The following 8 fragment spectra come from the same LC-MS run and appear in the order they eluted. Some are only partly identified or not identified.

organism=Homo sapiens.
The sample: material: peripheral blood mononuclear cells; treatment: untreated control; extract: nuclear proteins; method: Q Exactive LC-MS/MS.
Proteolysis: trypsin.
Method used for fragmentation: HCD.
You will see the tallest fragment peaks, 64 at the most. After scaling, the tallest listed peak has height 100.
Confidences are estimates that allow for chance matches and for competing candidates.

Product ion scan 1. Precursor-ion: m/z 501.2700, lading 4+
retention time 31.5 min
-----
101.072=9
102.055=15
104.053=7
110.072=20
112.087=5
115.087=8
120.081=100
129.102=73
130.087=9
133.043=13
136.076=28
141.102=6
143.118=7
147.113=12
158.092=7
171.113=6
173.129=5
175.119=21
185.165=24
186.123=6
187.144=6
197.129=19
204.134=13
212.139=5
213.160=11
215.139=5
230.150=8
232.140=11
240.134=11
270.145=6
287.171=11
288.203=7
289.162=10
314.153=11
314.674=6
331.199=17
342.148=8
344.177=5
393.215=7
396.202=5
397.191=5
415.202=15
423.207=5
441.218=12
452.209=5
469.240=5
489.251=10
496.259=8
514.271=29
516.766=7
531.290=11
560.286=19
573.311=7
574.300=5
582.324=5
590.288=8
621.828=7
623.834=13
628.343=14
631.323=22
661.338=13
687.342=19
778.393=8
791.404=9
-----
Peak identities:
y1 +R	175.119
y2 +N	289.162
y4 +LE	531.290
y8^2+	516.766
y9^2+ +L	573.311
y10^2+ +T	623.834
y1-NH3	158.092
b2-NH3	240.134
b2-H2O^2+	120.081
imm(Q)	101.072
imm(E)	102.055
imm(M)	104.053
imm(R-NH3)	112.087
Proposed sequence: KQLEKETLMRVDLENR
Posterior probability: 90%
From protein: Lamin-B2 (LMNB2, Q03252)

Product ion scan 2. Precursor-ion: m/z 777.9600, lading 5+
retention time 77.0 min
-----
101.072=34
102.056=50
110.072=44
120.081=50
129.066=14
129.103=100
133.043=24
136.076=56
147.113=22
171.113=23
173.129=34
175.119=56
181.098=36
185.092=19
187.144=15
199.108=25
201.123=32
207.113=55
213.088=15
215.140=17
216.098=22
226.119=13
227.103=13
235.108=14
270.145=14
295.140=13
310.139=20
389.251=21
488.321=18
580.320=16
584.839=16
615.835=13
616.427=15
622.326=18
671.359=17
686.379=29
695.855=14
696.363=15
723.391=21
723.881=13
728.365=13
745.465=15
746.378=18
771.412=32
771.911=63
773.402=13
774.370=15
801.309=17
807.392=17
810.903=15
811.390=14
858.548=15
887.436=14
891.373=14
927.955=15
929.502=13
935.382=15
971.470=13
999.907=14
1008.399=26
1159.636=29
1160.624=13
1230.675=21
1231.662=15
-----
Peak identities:
y1 +R	175.119
y3 +TL	389.251
y4 +V	488.321
y6 +EK	745.465
y7 +L	858.548
y10 +GED	1159.636
y10^2+	580.320
y11 +A	1230.675
y11^2+	615.835
y13^2+ +SQ	723.391
y14^2+ +P	771.911
b2 +SF	235.108
b18^2+	1008.399
y12-NH3^2+	671.359
b16-H2O^2+	891.373
b17-NH3^2+	935.382
b18-NH3^2+	999.907
a2	207.113
imm(Q)	101.072
imm(E)	102.056
imm(H)	110.072
imm(F)	120.081
imm(C(cam))	133.043
Proposed sequence: SFC(cam)QEHSDGGPRNEPTSEPTEPSQAGEDLEKVTLR with an M+1 precursor
Posterior probability: 90%
From protein: E3 ubiquitin-protein ligase Jade-2 (JADE2, Q9NQC1)

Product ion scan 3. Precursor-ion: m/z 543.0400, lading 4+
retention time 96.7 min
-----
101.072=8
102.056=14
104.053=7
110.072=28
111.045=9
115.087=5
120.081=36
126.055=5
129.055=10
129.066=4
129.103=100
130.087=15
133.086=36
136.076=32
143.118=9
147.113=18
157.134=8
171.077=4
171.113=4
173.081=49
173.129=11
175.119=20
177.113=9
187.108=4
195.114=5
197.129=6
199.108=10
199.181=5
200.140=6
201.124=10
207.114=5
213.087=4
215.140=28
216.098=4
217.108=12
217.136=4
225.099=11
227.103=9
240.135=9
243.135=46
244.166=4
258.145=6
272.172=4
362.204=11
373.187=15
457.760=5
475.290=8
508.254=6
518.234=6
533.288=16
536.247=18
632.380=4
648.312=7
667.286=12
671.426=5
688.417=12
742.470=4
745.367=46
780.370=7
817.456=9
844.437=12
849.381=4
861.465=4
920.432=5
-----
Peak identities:
y1 +K	147.113
y3 +SQ	362.204
y4 +L	475.290
y7 +EEK	861.465
y14^2+	817.456
b5	536.247
b6 +M	667.286
b7 +L	780.370
y1-H2O	129.103
y1-NH3	130.087
y2-NH3	258.145
y7-NH3	844.437
b5-H2O	518.234
b8-H2O	849.381
b9-H2O	920.432
a2	171.077
a5	508.254
imm(Q)	101.072
imm(E)	102.056
imm(M)	104.053
imm(H)	110.072
Proposed sequence: (pyro)-QSLSHMLSAKLEEEKLSQK
Posterior probability: 90%
From protein: Coatomer subunit beta (COPB1, P53618)

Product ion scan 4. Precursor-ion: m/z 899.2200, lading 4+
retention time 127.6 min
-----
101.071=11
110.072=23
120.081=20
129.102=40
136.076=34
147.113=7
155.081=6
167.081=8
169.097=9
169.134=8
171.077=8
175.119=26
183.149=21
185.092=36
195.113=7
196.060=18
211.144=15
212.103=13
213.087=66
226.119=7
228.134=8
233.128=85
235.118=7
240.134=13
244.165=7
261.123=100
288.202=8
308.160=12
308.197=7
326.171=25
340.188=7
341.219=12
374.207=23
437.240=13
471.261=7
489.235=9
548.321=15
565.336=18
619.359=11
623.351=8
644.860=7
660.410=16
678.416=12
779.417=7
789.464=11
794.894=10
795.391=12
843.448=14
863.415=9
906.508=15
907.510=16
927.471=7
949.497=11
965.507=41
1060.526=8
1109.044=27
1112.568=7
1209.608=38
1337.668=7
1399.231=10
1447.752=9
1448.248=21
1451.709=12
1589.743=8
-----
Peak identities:
y1 +R	175.119
y2 +I	288.202
y4 +PY	548.321
y5 +A	619.359
y7 +GI	789.464
y8 +C(cam)	949.497
y9 +Y	1112.568
y10 +P	1209.608
y11 +Q	1337.668
y12 +N	1451.709
y13^2+ +H	794.894
y14^2+ +H	863.415
y15^2+ +K	927.471
y17^2+ +HE	1060.526
y18^2+ +P	1109.044
y23^2+	1399.231
y24^2+ +P	1447.752
y24^3+	965.507
b2 +DP	213.087
b3 +I	326.171
b16^3+	623.351
b3-H2O	308.160
a2	185.092
AP internal	169.097
PI-CO internal	183.149
PP internal	195.113
PI internal	211.144
QP internal	226.119
PY-CO internal	233.128
PH internal	235.118
PY internal	261.123
PIP internal	308.197
PLE internal	340.188
IPY internal	374.207
PPLE internal	437.240
PIPY internal	471.261
PPLEK internal	565.336
PPLEKL internal	678.416
imm(Q)	101.071
imm(H)	110.072
imm(Y)	136.076
y13^2+ isotope	795.391
y24^2+ isotope	1448.248
Proposed sequence: DPIPYLPPLEKLPHEKHHNQPYC(cam)GIAPYIR with an M+1 precursor
Posterior probability: 90%
From protein: U1 small nuclear ribonucleoprotein 70 kDa (SNRNP70, P08621)

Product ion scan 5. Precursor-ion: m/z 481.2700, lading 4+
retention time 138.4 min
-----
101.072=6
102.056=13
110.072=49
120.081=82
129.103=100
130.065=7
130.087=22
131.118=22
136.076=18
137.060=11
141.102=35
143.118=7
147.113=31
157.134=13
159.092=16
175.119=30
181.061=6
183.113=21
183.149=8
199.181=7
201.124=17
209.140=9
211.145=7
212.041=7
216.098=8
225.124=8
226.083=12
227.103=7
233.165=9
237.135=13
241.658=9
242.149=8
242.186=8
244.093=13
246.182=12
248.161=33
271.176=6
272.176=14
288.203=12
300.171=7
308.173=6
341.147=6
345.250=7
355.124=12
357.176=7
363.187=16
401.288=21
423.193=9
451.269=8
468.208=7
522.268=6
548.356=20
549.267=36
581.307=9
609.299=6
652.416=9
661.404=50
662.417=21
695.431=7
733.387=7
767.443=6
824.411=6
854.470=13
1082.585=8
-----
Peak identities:
y1 +K	147.113
y2 +V	246.182
y3 +V	345.250
y4^2+ +H	241.658
y6 +GI	652.416
y7 +D	767.443
y8 +S	854.470
y10 +DL	1082.585
b2 +LQ	242.149
b3 +N(deam)	357.176
y1-H2O	129.103
y1-NH3	130.087
b2-NH3	225.124
b4-H2O	468.208
imm(Q)	101.072
imm(E)	102.056
imm(H)	110.072
Proposed sequence: LQN(deam)EILKDLSDGIHVVK
Posterior probability: 98%
From protein: Cytoskeleton-associated protein 4 (CKAP4, Q07065)

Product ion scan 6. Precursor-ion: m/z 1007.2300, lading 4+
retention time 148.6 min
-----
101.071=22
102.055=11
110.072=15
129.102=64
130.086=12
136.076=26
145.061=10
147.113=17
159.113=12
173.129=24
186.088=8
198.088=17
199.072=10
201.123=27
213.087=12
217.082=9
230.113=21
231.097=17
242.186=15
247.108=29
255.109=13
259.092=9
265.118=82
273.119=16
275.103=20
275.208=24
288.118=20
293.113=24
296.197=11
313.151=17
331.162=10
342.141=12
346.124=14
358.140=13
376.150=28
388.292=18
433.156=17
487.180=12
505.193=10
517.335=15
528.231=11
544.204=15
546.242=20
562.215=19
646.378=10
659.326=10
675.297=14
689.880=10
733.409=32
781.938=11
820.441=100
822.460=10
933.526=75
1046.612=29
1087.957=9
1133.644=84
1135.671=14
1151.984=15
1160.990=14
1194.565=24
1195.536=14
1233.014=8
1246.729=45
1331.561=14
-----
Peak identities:
y1 +K	147.113
y2 +K	275.208
y3 +L	388.292
y4 +E	517.335
y5 +E	646.378
y6 +S	733.409
y7 +S	820.441
y8 +L	933.526
y9 +L	1046.612
y10 +S	1133.644
y11 +I	1246.729
b2 +EY	293.113
b21^2+	1160.990
b23^2+ +SG	1233.014
y1-H2O	129.102
y1-NH3	130.086
b2-H2O	275.103
b3-H2O	376.150
b4-H2O	505.193
b5-H2O	562.215
b6-H2O	675.297
b20-H2O^2+	1087.957
b21-H2O^2+	1151.984
b25-H2O^2+	1331.561
a1	102.055
a2	265.118
SG internal	145.061
SL-CO internal	173.129
GQ internal	186.088
SE-H2O internal	199.072
SL internal	201.123
TE-H2O internal	213.087
SE internal	217.082
TE internal	231.097
LK internal	242.186
QSG-H2O internal	255.109
EE internal	259.092
QSG internal	273.119
TEG internal	288.118
SEE internal	346.124
SSEE internal	433.156
imm(Q)	101.071
imm(H)	110.072
imm(Y)	136.076
Proposed sequence: EYTEGLTEAKEDDDGDHSSLQSGQSVISLLSSEELKK with an M+1 precursor
Posterior probability: 85%
From protein: Pro-interleukin-16 (IL16, Q14005)

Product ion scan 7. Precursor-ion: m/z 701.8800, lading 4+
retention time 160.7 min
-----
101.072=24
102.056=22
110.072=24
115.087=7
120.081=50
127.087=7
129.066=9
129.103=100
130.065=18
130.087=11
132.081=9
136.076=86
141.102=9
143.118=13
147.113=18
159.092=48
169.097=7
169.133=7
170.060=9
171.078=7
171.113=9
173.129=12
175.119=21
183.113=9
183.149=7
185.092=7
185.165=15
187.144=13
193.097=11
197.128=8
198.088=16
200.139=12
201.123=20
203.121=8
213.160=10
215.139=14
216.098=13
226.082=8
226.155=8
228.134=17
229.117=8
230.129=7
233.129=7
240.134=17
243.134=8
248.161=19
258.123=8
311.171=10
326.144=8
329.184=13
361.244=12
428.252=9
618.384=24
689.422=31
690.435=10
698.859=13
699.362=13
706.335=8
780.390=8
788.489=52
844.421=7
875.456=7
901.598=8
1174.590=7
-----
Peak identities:
y1 +K	147.113
y2 +T	248.161
y3 +I	361.244
y6 +GSL	618.384
y7 +A	689.422
y8 +V	788.489
b2 +WA	258.123
b12^2+	698.859
b13^2+ +Y	780.390
b14^2+ +Q	844.421
y1-H2O	129.103
y1-NH3	130.087
a2	230.129
AGS-H2O internal	198.088
AGS internal	216.098
VAG internal	228.134
NTI-H2O internal	311.171
NTI internal	329.184
NTIV internal	428.252
imm(Q)	101.072
imm(E)	102.056
imm(Y)	136.076
imm(W)	159.092
b12^2+ isotope	699.362
Proposed sequence: WAKPKELEDLEGYQNTIVAGSLITK with an M+1 precursor
Posterior probability: 90%
From protein: Pre-mRNA-processing factor 40 homolog A (PRPF40A, O75400)

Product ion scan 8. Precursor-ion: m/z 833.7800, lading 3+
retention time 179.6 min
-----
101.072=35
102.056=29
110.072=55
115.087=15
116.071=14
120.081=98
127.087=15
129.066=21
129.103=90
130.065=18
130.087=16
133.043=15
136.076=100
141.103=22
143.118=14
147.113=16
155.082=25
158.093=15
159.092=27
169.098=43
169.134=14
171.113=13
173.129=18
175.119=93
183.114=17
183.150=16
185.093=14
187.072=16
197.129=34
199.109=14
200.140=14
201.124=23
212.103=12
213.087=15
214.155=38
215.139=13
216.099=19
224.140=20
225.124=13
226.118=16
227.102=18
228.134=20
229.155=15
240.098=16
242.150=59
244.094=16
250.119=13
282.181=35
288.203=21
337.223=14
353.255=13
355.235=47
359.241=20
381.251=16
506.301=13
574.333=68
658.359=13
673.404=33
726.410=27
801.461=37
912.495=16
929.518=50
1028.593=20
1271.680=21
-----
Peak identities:
y1 +R	175.119
y2 +I	288.203
y3 +A	359.241
y5 +SQ	574.333
y6 +V	673.404
y7 +Q	801.461
y8 +Q	929.518
y9 +V	1028.593
y12 +GGE	1271.680
b2 +QL	242.150
b3 +I	355.235
y1-NH3	158.093
y8-NH3	912.495
b2-H2O	224.140
b2-NH3	225.124
b3-H2O	337.223
b5-NH3	506.301
a1	101.072
a2	214.155
PA-CO internal	141.103
PA internal	169.098
GE internal	187.072
VQ-CO internal	200.140
SQ internal	216.099
VQ internal	228.134
GGE internal	244.094
IPA internal	282.181
PALV internal	381.251
imm(E)	102.056
imm(Y)	136.076
Proposed sequence: QLIPALVN(deam)YSQGGEVQQVSQAIR
Posterior probability: 60%
Not ruled out: QLIPALVNYSQ(deam)GGEVQQVSQAIR, 30%
Too few site-determining ions to place the modification firmly.
From protein: Vacuolar protein sorting-associated protein 18 homolog (VPS18, Q9P253)